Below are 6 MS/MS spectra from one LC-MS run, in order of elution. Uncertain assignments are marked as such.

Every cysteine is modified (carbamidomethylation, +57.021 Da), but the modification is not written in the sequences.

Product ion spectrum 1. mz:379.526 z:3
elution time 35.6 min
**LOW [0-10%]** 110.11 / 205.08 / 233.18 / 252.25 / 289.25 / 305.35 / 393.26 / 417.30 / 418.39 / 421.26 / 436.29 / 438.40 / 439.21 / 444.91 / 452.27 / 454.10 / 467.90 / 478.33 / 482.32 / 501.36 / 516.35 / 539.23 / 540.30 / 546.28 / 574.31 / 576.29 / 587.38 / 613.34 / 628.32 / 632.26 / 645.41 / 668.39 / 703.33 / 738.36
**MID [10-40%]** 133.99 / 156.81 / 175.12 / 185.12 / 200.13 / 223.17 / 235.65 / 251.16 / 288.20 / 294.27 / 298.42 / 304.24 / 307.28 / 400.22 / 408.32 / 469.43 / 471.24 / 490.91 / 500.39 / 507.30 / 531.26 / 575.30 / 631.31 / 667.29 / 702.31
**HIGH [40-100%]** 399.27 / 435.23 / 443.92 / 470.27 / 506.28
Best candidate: none found

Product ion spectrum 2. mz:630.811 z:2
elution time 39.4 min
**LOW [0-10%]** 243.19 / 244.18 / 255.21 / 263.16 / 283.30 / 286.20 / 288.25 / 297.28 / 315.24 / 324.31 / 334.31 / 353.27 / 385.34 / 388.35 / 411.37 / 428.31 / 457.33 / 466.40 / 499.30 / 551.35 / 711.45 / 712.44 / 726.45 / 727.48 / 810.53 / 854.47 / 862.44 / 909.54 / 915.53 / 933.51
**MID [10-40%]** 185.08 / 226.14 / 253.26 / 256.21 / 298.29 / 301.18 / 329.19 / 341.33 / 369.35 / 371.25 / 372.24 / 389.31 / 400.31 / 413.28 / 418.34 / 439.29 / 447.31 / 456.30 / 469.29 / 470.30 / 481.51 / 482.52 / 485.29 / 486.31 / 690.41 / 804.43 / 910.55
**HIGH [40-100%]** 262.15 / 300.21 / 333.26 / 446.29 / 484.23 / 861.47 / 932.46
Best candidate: not identified

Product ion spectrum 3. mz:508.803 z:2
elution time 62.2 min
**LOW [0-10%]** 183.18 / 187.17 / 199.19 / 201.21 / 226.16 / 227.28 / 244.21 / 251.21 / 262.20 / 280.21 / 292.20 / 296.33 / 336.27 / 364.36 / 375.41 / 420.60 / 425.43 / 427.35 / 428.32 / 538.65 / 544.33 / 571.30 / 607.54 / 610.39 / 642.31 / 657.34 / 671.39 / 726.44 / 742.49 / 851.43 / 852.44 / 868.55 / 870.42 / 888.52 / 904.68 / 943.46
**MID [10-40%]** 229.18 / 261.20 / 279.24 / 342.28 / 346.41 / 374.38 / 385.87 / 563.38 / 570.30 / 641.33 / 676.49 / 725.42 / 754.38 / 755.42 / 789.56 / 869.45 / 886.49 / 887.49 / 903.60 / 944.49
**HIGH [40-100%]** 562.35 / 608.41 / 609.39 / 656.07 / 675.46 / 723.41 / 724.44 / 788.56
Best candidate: LDLLTDAKK
Estimated confidence: 95%
PTMs: none
Protein's organism: Bdellovibrio bacteriovorus
Stretches of unproven order: T5-D6
Ion assignments:
201.21: a2
229.18: b2
342.28: b3
346.41: y3
544.33: y5-H2O
562.35: y5
563.38: y5 isotope
671.39: b6
675.46: y6
676.49: y6 isotope
742.49: b7
788.56: y7
789.56: y7 isotope
903.60: y8
904.68: y8 isotope

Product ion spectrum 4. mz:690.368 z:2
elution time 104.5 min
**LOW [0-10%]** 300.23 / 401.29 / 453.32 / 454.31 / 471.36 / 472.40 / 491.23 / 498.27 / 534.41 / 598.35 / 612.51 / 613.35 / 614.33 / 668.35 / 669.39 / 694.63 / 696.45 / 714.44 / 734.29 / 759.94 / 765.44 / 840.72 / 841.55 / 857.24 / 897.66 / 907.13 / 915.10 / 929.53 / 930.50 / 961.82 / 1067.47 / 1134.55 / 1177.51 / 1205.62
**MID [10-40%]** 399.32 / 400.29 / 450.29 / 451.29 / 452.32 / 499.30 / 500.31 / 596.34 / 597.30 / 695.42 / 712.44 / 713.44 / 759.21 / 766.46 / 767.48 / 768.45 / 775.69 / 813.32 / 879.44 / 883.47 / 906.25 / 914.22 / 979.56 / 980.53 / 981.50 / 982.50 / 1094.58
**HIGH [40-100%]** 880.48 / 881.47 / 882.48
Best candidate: none found

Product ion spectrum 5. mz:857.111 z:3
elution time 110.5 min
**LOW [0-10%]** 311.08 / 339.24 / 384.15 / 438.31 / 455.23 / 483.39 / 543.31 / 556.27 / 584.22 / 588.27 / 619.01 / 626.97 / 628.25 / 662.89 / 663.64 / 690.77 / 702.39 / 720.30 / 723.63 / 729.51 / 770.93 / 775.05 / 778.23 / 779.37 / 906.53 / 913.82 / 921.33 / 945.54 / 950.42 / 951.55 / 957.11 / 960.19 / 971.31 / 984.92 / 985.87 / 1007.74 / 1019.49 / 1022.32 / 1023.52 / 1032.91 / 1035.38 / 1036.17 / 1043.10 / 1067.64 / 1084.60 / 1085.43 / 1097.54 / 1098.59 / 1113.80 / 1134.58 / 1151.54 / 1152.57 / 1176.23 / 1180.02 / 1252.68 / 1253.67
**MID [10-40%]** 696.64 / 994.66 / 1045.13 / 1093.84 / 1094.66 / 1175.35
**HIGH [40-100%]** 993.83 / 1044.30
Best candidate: GYYVTPSIHLVNKFDPNSVYQK
Estimated confidence: 90%
PTMs: none
Protein's organism: Bdellovibrio bacteriovorus
Stretches of unproven order: G1-Y2, P6-K13, D15-V19, Y20-K22
Ion assignments:
384.15: b3
438.31: y3
556.27: a5
584.22: b5
696.64: y18^3+
729.51: y19^3+
950.42: y8
951.55: y8 isotope
993.83: y17^2+
1044.30: y18^2+
1084.60: y19-H2O^2+
1093.84: y19^2+
1097.54: y9
1175.35: y20^2+

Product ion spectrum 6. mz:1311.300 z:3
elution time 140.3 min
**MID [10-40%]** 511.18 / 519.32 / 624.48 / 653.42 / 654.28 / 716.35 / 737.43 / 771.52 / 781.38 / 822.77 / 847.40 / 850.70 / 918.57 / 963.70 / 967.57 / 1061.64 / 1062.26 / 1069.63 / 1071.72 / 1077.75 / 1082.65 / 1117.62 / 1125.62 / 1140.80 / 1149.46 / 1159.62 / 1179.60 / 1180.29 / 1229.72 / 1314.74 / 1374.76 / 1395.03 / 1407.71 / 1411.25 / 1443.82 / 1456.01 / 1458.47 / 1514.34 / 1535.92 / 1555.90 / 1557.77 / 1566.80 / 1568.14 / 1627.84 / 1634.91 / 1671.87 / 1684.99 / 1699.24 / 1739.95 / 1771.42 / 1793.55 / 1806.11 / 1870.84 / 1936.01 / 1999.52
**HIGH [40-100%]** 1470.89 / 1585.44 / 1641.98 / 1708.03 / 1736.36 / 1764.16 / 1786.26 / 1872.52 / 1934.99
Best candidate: no peptide assigned

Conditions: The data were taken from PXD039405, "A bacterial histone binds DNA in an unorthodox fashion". Conditions of this sample: organism: Bdellovibrio bacteriovorus; material: cells; extract: sucrose gradient top fraction (soluble cytosolic proteins); method: LTQ Orbitrap Velos, CID, 120 min stepped gradient. The digestion used trypsin. Method used for fragmentation: CID. Fragment m/z values are accurate only to about 0.5.